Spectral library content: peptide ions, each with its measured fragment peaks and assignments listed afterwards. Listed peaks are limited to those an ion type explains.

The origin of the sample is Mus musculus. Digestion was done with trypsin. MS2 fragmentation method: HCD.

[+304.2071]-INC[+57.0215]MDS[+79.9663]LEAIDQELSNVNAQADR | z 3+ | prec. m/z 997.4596
-----
175.119 Th / 618 y1
244.093 Th / 303 int(DQ)
258.109 Th / 117 int(QE)
290.147 Th / 129 y2
305.215 Th / 199 cleaved tag
361.184 Th / 269 y3
373.136 Th / 210 int(DQE)
390.305 Th / 122 a1
418.299 Th / 487 b1
489.243 Th / 211 y4
532.343 Th / 376 b2
560.280 Th / 289 y5
657.296 Th / 107 y6-NH3
664.378 Th / 105 a3
674.323 Th / 659 y6
692.373 Th / 739 b3
773.391 Th / 293 y7
795.419 Th / 107 a4
823.414 Th / 534 b4
887.434 Th / 354 y8
938.441 Th / 361 b5
974.466 Th / 999 y9
1007.462 Th / 915 b6-H3PO4
1087.550 Th / 663 y10
1120.547 Th / 263 b7-H3PO4
1216.592 Th / 297 y11
1249.590 Th / 238 b8-H3PO4
1250.592 Th / 250 b8-H3PO4 isotope
1320.627 Th / 205 b9-H3PO4
1321.628 Th / 210 b9-H3PO4 isotope
1327.628 Th / 173 y12-NH3
1344.653 Th / 175 y12
1347.567 Th / 126 b8
1459.680 Th / 311 y13
1460.683 Th / 361 y13 isotope
-----
Reliability: almost certain

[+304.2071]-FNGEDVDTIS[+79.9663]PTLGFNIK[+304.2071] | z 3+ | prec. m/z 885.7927
-----
120.081 Th / 147 F immonium
171.113 Th / 55 int(LG)
181.098 Th / 78 int(PT-H2O)
199.108 Th / 57 int(PT)
265.059 Th / 82 int(S[+79.9663]P)
305.216 Th / 162 cleaved tag
451.321 Th / 999 y1
452.285 Th / 197 b1
564.406 Th / 339 y2
566.328 Th / 131 b2
623.350 Th / 73 b3
661.423 Th / 50 y3-NH3
678.449 Th / 479 y3
752.392 Th / 181 b4
825.518 Th / 202 y4
865.515 Th / 57 y5-NH3
867.420 Th / 666 b5
882.539 Th / 642 y5
966.488 Th / 247 b6
995.624 Th / 128 y6
1081.515 Th / 457 b7
1096.672 Th / 72 y7
1164.552 Th / 182 b8-H2O
1182.563 Th / 250 b8
1277.636 Th / 55 b9-H2O
1278.639 Th / 61 b9-H2O isotope
1295.648 Th / 68 b9
1296.651 Th / 79 b9 isotope
1364.669 Th / 129 b10-H3PO4
1365.673 Th / 141 b10-H3PO4 isotope
-----
Reliability: almost certain

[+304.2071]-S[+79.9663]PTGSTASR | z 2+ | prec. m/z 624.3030
-----
158.093 Th / 13 y1-NH3
175.119 Th / 47 y1
245.125 Th / 21 y2-NH3
262.152 Th / 12 y2
305.215 Th / 22 cleaved tag
333.189 Th / 14 y3
434.237 Th / 13 y4
521.269 Th / 13 y5
575.314 Th / 999 precursor-H3PO4++
578.291 Th / 41 y6
615.298 Th / 52 precursor-H2O++
629.359 Th / 12 b4-H3PO4
679.339 Th / 19 y7
716.392 Th / 11 b5-H3PO4
758.381 Th / 39 y8-H2O
759.366 Th / 16 y8-NH3
776.392 Th / 350 y8
817.440 Th / 15 b6-H3PO4
888.477 Th / 13 b7-H3PO4
-----
Reliability: almost certain

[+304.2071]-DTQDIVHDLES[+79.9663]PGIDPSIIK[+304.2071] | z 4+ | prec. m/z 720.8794
-----
110.072 Th / 81 H immonium
157.097 Th / 83 int(PS-CO)
167.082 Th / 117 int(PS-H2O)
185.092 Th / 165 int(PS)
213.087 Th / 40 int(DP)
253.094 Th / 75 int(HD)
280.166 Th / 62 int(PSI-H2O)
282.109 Th / 190 int(DPS-H2O)
298.177 Th / 70 int(PSI)
300.120 Th / 83 int(DPS)
305.215 Th / 53 cleaved tag
383.193 Th / 102 int(PGID)
420.242 Th / 71 b1
431.291 Th / 107 y5++
451.321 Th / 882 y1
557.298 Th / 105 b7++
564.405 Th / 999 y2
614.811 Th / 441 b8++
649.348 Th / 32 b3
671.354 Th / 190 b9++
677.489 Th / 173 y3
735.875 Th / 123 b10++
764.376 Th / 338 b4
764.521 Th / 171 y4
770.385 Th / 487 b11-H3PO4++
818.912 Th / 96 b12-H3PO4++
847.422 Th / 329 b13-H3PO4++
861.574 Th / 165 y5
877.460 Th / 250 b5
896.411 Th / 98 b13++
903.965 Th / 103 b14-H3PO4++
952.962 Th / 49 b14++
961.478 Th / 271 b15-H3PO4++
976.528 Th / 324 b6
1010.467 Th / 77 b15++
1113.588 Th / 67 b7
1228.614 Th / 86 b8
1341.698 Th / 35 b9
1539.761 Th / 35 b11-H3PO4
-----
Reliability: almost certain

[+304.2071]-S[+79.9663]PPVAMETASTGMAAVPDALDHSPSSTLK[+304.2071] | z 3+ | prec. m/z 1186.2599
-----
110.072 Th / 192 H immonium
284.125 Th / 165 int(PDA)
305.215 Th / 284 cleaved tag
365.219 Th / 103 int(PPVA)
451.321 Th / 589 y1
472.213 Th / 116 b1
512.236 Th / 172 int(PDALD)
564.405 Th / 204 y2
625.302 Th / 110 int(PPVAME)
649.295 Th / 148 int(PDALDH)
665.453 Th / 93 y3
667.410 Th / 306 b4-H3PO4
738.448 Th / 394 b5-H3PO4
752.484 Th / 170 y4
765.387 Th / 218 b4
836.429 Th / 271 b5
839.517 Th / 104 y5
869.488 Th / 179 b6-H3PO4
936.569 Th / 999 y6
967.463 Th / 142 b6
998.530 Th / 144 b7-H3PO4
1023.601 Th / 409 y7
1096.507 Th / 132 b7
1160.660 Th / 180 y8
1671.886 Th / 154 y13
1672.891 Th / 214 y13 isotope
-----
Reliability: almost certain

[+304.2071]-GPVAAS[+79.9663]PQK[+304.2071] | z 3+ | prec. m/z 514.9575
-----
226.119 Th / 45 int(PQ)
281.681 Th / 29 y2-NH3++
305.216 Th / 116 cleaved tag
330.207 Th / 79 y3-NH3++
338.720 Th / 265 y3++
362.237 Th / 608 b1
373.231 Th / 241 y4-H3PO4++
408.750 Th / 215 y5-H3PO4++
451.321 Th / 806 y1
459.290 Th / 38 b2
482.299 Th / 129 precursor-H3PO4+++
530.364 Th / 394 a3
542.329 Th / 29 y8-H3PO4++
558.359 Th / 999 b3
561.370 Th / 68 y2-H2O
562.354 Th / 433 y2-NH3
579.380 Th / 637 y2
601.401 Th / 145 a4
629.396 Th / 906 b4
676.433 Th / 104 y3
700.433 Th / 81 b5
745.455 Th / 63 y4-H3PO4
769.455 Th / 196 b6-H3PO4
816.492 Th / 164 y5-H3PO4
887.529 Th / 45 y6-H3PO4
-----
Reliability: almost certain